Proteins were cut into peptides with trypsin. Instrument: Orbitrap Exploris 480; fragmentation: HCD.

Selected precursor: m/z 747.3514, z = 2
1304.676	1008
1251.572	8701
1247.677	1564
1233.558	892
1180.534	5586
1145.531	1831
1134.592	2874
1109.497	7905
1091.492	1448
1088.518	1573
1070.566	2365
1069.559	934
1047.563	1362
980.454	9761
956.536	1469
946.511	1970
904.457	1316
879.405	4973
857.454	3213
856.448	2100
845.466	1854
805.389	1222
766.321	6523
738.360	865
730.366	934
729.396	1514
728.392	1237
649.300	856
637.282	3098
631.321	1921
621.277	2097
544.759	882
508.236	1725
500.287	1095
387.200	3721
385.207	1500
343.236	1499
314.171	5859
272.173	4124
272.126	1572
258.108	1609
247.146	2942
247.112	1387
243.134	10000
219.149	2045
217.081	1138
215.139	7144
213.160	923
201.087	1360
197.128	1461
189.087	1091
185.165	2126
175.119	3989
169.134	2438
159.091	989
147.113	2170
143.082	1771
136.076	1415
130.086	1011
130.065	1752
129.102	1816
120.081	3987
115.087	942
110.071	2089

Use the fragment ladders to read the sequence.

For precursor m/z 747.3514 and charge 2+: neutral mass 1492.688 Da.

Reading from the C-terminal end, the y series starts at water plus a proton (19.018):
y1 175.119: +156.101 = R
y? 508.236: +333.117 = a gap (could be M(+15.99) + W, in either order)
y? 637.282: +129.046 = E
y? 766.321: +129.039 = E
y? 879.405: +113.084 = L/I
y? 980.454: +101.049 = T
y? 1109.497: +129.043 = E
y? 1180.534: +71.037 = A
y? 1251.572: +71.038 = A
Whole peptide (MH+) minus the last y ion: 242.12 = a gap (could be E + L/I, or K + N, in either order)

b-ion series, N-terminus onward, starting at 1.007 (a proton):
b2 243.134: +242.127 = a gap (could be E + L/I, or K + N, in either order)
b3 314.171: +71.037 = A
b4 385.207: +71.036 = A

That gives (242.127 Da)AAETLEE(333.117 Da)R; these steps do not settle the rest. Read L as L or I.

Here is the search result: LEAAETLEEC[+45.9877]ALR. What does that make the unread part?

- LE: calculated 242.127, observed 242.127
- C[+45.9877]AL: calculated 333.118, observed 333.117
Calculated mass 1492.690 Da; observed 1492.688 Da.

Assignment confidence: 99%
Annotated peaks: 175.119 [y(1)] | 508.236 [y(4)] | 637.282 [y(5)] | 766.321 [y(6)] | 879.405 [y(7)] | 980.454 [y(8)] | 1109.497 [y(9)] | 1180.534 [y(10)] | 1251.572 [y(11)] | 243.134 [b(2)] | 314.171 [b(3)] | 385.207 [b(4)] | 1091.492 [y(9)-18] | 1233.558 [y(11)-18] | 215.139 [a(2)] | 115.087 [int AA-28] | 143.082 [int AA] | 201.087 [int EA] | 272.126 [int EAA]